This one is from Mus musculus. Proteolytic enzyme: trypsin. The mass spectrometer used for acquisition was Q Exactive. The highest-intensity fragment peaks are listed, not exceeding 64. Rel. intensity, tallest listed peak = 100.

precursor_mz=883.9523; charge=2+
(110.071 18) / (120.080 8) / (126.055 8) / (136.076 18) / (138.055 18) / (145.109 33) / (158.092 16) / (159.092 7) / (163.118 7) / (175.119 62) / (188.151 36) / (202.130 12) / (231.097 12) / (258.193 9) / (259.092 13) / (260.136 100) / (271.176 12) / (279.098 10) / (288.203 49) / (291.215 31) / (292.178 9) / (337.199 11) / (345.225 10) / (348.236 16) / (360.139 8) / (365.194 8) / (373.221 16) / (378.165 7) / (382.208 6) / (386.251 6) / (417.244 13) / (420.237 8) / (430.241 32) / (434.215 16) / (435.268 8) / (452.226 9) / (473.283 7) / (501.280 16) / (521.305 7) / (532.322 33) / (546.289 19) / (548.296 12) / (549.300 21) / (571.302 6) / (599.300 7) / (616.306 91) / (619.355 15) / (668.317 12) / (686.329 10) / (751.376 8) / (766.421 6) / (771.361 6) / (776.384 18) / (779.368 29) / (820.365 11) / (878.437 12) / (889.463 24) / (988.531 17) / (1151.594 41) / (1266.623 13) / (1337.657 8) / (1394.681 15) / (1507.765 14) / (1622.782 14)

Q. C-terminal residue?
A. Arginine, i.e. R.

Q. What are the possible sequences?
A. (itraq4)-DLGADYVLTEEELR
Assignment confidence: confident, 99%

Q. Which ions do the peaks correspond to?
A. 175.119 (y1), 288.203 (y2), 417.244 (y3), 546.289 (y4), 776.384 (y6), 889.463 (y7), 988.531 (y8), 1151.594 (y9), 1266.623 (y10), 1337.657 (y11), 1394.681 (y12), 1507.765 (y13), 260.136 (b1), 373.221 (b2), 430.241 (b3), 501.280 (b4), 616.306 (b5), 779.368 (b6), 878.437 (b7), 158.092 (y1-NH3), 271.176 (y2-NH3), 345.225 (a2), 473.283 (a4), 751.376 (a6), 231.097 (TE internal), 259.092 (EE internal), 279.098 (DY internal), 360.139 (TEE internal), 378.165 (DYV internal), 136.076 (Imm-Y), 145.109 (intact tag)